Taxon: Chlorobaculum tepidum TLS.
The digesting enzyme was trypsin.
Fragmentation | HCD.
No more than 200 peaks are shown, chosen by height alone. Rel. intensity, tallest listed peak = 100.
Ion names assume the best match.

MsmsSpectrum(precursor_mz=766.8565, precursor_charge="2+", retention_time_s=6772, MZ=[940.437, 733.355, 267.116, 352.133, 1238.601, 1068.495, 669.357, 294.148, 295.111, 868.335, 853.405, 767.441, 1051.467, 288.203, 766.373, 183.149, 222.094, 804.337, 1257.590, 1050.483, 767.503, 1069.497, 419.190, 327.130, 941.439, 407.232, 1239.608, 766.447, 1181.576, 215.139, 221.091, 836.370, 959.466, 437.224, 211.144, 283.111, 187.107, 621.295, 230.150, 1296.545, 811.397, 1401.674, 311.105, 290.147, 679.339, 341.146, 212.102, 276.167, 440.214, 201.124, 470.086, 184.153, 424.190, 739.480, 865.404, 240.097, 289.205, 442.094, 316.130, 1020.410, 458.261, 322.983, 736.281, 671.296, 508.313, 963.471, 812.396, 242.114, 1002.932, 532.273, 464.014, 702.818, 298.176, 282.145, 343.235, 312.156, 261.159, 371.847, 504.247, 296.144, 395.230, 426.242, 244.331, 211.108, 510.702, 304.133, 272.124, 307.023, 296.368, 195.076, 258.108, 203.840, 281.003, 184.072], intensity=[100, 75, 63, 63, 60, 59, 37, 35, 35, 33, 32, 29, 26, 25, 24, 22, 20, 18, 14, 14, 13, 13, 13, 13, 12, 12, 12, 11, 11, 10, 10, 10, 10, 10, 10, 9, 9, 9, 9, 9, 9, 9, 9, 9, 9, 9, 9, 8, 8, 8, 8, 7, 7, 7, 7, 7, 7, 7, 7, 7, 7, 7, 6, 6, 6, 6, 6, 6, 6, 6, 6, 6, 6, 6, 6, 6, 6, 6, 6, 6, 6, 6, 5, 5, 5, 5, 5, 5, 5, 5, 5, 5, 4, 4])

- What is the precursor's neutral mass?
  The expression (m/z − 1.00728) × 2 evaluates to 1531.698 Da.

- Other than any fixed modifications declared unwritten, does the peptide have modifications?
  No modifications to list.

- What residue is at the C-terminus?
  Arginine, i.e. R.

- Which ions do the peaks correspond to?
  290.147 → y2 +DR
419.190 → y3 +E
532.273 → y4 +I
679.339 → y5 +F
853.405 → y7 +SS
940.437 → y8 +S
1068.495 → y9 +Q
1181.576 → y10 +L
1238.601 → y11 +G
1401.674 → y12 +Y
295.111 → b2 +MY
352.133 → b3 +G
1050.483 → y9-18
1051.467 → y9-17
267.116 → a2
221.091 → int YG
261.159 → int FI
941.439 → y8 isotope
1069.497 → y9 isotope
1239.608 → y11 isotope

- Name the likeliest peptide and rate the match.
  MYGLQSSSFIEDR
Estimated confidence: 99%

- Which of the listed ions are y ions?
  y2, y3, y4, y5, y7, y8, y9, y10, y11 and y12.

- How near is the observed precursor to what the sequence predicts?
  The calculated m/z is 766.8561, so the error is +0.5 ppm.

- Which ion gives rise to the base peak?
  The ion at m/z 940.437 is y8, corresponding to the last 8 residues (SSSFIEDR), charge 1+.